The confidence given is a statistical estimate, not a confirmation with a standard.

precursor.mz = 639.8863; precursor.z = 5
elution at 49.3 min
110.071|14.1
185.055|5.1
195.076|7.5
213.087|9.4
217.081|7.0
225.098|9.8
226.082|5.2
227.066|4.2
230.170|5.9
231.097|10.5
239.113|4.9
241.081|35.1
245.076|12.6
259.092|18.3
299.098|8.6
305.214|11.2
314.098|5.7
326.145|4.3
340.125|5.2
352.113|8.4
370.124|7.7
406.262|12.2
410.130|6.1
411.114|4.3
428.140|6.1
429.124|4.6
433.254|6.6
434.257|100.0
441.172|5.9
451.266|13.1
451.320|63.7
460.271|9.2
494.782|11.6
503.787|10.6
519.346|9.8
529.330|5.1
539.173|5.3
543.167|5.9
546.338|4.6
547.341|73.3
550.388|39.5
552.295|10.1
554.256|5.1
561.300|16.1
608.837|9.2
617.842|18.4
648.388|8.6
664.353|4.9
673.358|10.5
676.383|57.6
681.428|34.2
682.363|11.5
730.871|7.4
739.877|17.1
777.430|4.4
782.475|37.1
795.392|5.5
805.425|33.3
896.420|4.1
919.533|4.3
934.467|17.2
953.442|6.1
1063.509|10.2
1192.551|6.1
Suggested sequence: [+304.2071]-ELEEEEENS[+79.9663]DEDELDSHTMVK[+304.2071] 75% or [+304.2071]-ELEEEEENSDEDELDS[+79.9663]HTMVK[+304.2071] 20%
Positional isomers that this scan does not fully resolve.
Source protein: Serine/threonine-protein kinase 3 (STK3, Q13188)
Location: 308-328
Measured neutral mass: 3194.395 Da
Fragment ions for the leading candidate: 451.32 is y1, 550.39 is y2, 681.43 is y3, 782.48 is y4, 919.53 is y5, 460.27 is y5++, 503.79 is y6++, 561.30 is y7++, 617.84 is y8++, 682.36 is y9++, 739.88 is y10++, 434.26 is b1, 547.34 is b2, 676.38 is b3, 805.43 is b4, 934.47 is b5, 1063.51 is b6, 1192.55 is b7, 451.27 is y5-H2O++, 494.78 is y6-H2O++, 552.30 is y7-H2O++, 608.84 is y8-H2O++, 673.36 is y9-H2O++, 730.87 is y10-H2O++, 795.39 is y11-H2O++, 896.42 is y13-H3PO4++, 953.44 is y14-H3PO4++, 529.33 is b2-H2O, 406.26 is a1, 519.35 is a2, 648.39 is a3, 777.43 is a4, 217.08 is int DE-CO, 225.10 is int SH, 227.07 is int DE-H2O, 231.10 is int EE-CO, 239.11 is int HT, 241.08 is int EE-H2O, 245.08 is int DE, 259.09 is int EE, 326.15 is int SHT, 340.13 is int DSH, 441.17 is int DSHT, 110.07 is imm H, 305.21 is tag ion

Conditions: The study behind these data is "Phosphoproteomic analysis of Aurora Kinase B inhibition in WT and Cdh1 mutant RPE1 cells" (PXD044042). Origin (species): Homo sapiens. The sample: strain: RPE1; material: cells; tmt mix: wild type and Cdh1 mutant, barasertib and untreated. Proteins were proteolysed with trypsin. Instrument: Orbitrap Eclipse, HCD.